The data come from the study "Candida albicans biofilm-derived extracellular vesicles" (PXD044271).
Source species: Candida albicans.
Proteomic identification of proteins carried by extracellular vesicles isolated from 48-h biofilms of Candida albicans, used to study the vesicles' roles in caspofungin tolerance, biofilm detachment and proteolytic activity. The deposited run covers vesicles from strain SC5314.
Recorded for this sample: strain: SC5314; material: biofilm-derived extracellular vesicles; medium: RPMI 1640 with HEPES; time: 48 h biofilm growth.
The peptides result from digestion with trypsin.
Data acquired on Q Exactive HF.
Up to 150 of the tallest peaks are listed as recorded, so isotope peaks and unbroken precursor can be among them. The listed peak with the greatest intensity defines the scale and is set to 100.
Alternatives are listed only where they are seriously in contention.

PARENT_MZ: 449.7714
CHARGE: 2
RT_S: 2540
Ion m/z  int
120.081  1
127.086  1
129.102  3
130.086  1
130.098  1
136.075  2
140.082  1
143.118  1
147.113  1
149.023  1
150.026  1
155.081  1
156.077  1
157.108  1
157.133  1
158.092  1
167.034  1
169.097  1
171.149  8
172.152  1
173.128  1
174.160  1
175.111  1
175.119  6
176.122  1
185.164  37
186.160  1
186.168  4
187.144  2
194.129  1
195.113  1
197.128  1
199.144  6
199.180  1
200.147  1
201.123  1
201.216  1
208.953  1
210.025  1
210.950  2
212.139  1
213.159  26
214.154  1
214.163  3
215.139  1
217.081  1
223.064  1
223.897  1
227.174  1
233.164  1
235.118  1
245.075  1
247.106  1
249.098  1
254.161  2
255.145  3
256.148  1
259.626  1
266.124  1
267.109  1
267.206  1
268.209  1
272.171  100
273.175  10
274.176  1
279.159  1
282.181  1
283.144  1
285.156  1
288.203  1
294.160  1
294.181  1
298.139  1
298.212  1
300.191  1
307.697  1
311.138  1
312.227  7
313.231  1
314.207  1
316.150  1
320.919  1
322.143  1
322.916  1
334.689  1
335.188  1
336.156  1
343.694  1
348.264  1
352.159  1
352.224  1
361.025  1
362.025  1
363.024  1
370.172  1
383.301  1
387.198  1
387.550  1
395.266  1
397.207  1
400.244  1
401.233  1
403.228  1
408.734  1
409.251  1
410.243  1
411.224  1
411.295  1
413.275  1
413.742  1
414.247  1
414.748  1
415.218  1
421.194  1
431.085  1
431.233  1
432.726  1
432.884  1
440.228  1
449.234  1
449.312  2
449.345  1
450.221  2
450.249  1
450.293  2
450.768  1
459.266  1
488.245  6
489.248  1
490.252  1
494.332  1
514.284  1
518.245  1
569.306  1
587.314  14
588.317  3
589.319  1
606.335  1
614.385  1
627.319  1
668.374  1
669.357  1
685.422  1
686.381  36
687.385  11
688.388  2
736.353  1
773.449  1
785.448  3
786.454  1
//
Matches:
1) LVVVTDPR: 99%
Modified residues: none; Backbone bonds with an ion: 7 of 7; Source protein: Small ribosomal subunit protein uS2 (RPS0, O42817)
Interpreted peaks:
y1-H2O 157.108
y1-NH3 158.092
int. VV-CO 171.149
int. VV-CO 13C 172.152
int. VT-CO 173.128
y1 175.119
y1 13C 176.122
a2 185.164
a2 13C 186.168
int. VV 199.144
int. VV 13C 200.147
int. VT 201.123
b2 213.159
b2 13C 214.163
int. TD 217.081
y2-H2O 254.161
y2-NH3 255.145
y2-NH3 13C 256.148
y2 272.171
y2 13C 273.175
y2 13C2 274.176
int. VVT-H2O 282.181
y5-H2O(2+) 285.156
y5(2+) 294.160
int. VTD-H2O 298.139
int. VVV 298.212
int. VVT 300.191
b3 312.227
b3 13C 313.231
int. VTD 316.150
y6-H2O(2+) 334.689
y6-H2O(2+) 13C 335.188
y6(2+) 343.694
y3-NH3 370.172
a4 383.301
y3 387.198
b4 411.295
int. VVTD 415.218
y4 488.245
y4 13C 489.248
y4 13C2 490.252
b5-H2O 494.332
y5-H2O 569.306
y5 587.314
y5 13C 588.317
y5 13C2 589.319
y6-H2O 668.374
y6-NH3 669.357
y6 686.381
y6 13C 687.385
y6 13C2 688.388
y7 785.448
y7 13C 786.454